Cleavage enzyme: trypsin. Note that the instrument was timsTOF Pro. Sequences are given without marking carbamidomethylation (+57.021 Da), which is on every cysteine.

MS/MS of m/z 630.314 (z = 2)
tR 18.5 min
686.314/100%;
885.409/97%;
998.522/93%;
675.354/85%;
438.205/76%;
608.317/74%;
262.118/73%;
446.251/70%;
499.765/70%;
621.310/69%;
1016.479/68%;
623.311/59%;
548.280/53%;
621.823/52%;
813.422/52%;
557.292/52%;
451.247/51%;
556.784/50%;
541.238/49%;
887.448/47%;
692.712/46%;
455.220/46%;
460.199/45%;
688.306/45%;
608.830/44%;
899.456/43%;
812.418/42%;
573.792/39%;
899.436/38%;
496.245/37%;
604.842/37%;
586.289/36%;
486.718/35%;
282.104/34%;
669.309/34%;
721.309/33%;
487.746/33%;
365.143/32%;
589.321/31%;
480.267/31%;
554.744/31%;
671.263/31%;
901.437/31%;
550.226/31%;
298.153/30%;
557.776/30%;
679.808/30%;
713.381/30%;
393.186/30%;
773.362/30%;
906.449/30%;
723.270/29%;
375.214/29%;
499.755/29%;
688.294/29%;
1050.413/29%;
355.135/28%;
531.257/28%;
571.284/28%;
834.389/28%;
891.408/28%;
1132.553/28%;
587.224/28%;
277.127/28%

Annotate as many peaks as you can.
b2 (262.118), internal NVSH (438.205), y4 (446.251), b9++ (499.755), y9++ (499.765), y10-NH3++ (548.280), y10++ (556.784), y5-NH3 (557.292), parent-H2O++ (621.310), b6-NH3 (669.309), y6 (675.354), b6 (686.314), y7 (812.418), b8 (885.409), y8 (899.456), y9 (998.522)

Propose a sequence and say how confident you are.
FNVSHTQALDK
How sure: confident

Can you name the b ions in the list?
b2, b6, b8 and b9.